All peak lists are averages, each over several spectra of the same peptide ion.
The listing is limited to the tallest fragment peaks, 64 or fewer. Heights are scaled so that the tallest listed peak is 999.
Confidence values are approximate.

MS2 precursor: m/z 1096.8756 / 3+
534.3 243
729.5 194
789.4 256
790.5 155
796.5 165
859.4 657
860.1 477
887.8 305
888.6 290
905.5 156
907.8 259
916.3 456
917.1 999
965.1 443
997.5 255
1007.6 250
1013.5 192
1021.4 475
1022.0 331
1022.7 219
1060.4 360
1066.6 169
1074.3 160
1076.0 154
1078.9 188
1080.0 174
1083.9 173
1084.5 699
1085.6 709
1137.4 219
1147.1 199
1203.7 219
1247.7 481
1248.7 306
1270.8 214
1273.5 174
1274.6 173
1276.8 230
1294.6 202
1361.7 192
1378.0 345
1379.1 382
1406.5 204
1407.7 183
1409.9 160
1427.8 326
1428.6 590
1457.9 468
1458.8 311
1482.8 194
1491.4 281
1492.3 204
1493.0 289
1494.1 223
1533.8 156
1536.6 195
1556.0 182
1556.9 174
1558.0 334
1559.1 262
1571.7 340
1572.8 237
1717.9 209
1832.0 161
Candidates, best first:
- [iTRAQ8plex]-AVRPFYTMTC[Carbamidomethyl]ADNPLYSNSFDVFIR, 0.99
Modified residues: an iTRAQ 8-plex tag on the N-terminus and carbamidomethylation on C10; Elemental formula: C142[13C]7H222N37[15N]O42S2; Monoisotopic mass: 3287.6050 Da; Explained intensity: 37%; Bond coverage: 12 of 24; Taxon: Arabidopsis thaliana; Residues whose order the peaks leave open: A1-M8, T9-D12, F20-D21, F23-I24
Fragment annotation:
- y9, 1084.5
- b12 2+, 859.4
- y10, 1247.7
- b15 2+, 1021.4
- b13 2+, 916.3
- b14 2+, 965.1
- b21 2+, 1378.0
- y13, 1571.7
- b24 2+, 1558.0
- b22 2+, 1427.8
- y10 isotope, 1248.7
- y8, 997.5
- y4, 534.3
- y13 isotope, 1572.8
- b18 2+, 1203.7
- b8, 1270.8
- b12, 1717.9
- y12 2+, 729.5
- y9-H2O or y18-H2O 2+, 1066.6
- y6, 796.5
- b13, 1832.0

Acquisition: The sample material stems from Arabidopsis thaliana. Fragmentation was done with CID. Fragment masses are of low resolution, good to about 0.5 m/z.